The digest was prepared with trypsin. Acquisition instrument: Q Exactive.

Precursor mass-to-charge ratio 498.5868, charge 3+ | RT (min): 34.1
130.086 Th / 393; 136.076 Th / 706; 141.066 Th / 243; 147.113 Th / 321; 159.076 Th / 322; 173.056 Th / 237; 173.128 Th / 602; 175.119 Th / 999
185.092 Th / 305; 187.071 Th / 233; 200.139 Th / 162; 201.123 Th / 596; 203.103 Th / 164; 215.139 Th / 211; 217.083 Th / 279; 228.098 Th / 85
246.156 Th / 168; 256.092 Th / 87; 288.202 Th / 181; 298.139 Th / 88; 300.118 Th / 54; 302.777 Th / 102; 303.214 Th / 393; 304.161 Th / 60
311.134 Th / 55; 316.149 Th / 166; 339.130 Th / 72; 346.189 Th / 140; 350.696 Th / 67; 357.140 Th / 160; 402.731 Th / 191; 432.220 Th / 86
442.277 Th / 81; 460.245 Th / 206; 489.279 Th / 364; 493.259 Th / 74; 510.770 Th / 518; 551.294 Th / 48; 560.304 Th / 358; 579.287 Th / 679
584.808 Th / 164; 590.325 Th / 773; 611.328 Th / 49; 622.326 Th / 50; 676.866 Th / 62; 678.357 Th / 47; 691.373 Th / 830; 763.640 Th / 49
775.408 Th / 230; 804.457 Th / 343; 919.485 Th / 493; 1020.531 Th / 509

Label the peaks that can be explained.
mz,ion
175.119,y1
303.214,y2
489.279,y4
590.325,y5
691.373,y6
346.189,y6^2
804.457,y7
402.731,y7^2
919.485,y8
460.245,y8^2
1020.531,y9
510.770,y9^2
560.304,y10^2
173.056,b2
551.294,y10-H2O^2
256.092,b3-H2O
357.140,b4-H2O
141.066,internal-TG-H2O
159.076,internal-TG
173.128,internal-TV-CO
185.092,internal-TT-H2O
187.071,internal-GE
201.123,internal-TV
203.103,internal-TT
215.139,internal-LT
217.083,internal-DT
298.139,internal-VTD-H2O
316.149,internal-VTD

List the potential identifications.
GDTTVTDLTTGEKR 99%

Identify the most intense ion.
At m/z 175.119 the ion is y1, which denotes the last residue (R), charge 1+.

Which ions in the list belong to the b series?
b2.

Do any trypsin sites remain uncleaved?
1 missed, following K13.